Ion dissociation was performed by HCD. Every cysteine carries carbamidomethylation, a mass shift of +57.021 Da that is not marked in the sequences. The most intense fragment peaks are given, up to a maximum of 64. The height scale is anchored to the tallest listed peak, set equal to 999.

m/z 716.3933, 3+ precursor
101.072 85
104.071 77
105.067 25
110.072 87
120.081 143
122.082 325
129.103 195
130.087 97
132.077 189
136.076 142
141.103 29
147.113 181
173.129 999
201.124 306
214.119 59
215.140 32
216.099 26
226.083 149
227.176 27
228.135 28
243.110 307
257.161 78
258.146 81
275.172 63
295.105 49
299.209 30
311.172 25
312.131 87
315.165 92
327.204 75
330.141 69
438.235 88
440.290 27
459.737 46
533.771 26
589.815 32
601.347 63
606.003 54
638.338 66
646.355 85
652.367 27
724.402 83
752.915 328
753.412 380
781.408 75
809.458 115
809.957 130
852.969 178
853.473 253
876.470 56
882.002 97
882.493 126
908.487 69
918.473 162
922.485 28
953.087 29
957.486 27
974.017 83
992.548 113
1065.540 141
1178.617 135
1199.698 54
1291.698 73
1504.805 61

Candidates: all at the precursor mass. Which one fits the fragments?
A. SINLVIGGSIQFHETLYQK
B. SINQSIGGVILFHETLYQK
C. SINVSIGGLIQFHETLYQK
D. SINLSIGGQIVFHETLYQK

B = SINQSIGGVILFHETLYQK.

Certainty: confident
Ions assigned: {"imm(Q)": 101.072, "imm(H)": 110.072, "imm(F)": 120.081, "y1-H2O": 129.103, "y1-NH3": 130.087, "imm(Y)": 136.076, "y1": 147.113, "a2": 173.129, "b2": 201.124, "int GGV": 214.119, "int TL": 215.140, "int QS": 216.099, "int IL": 227.176, "int IN": 228.135, "int NQ": 243.110, "y2-H2O": 257.161, "y2-NH3": 258.146, "y2": 275.172, "int NQS-H2O": 312.131, "b3": 315.165, "int IGGV": 327.204, "int NQS": 330.141, "y3": 438.235, "y7++": 459.737, "y9++": 589.815, "y10++": 646.355, "y5": 652.367, "y12++": 724.402, "y13++": 752.915, "y13++ isotope": 753.412, "y6": 781.408, "y14++": 809.458, "y14++ isotope": 809.957, "y15++": 852.969, "y15++ isotope": 853.473, "y16-NH3++": 908.487, "y7": 918.473, "y17++": 974.017, "y8": 1065.540, "y9": 1178.617, "y10": 1291.698, "y13": 1504.805}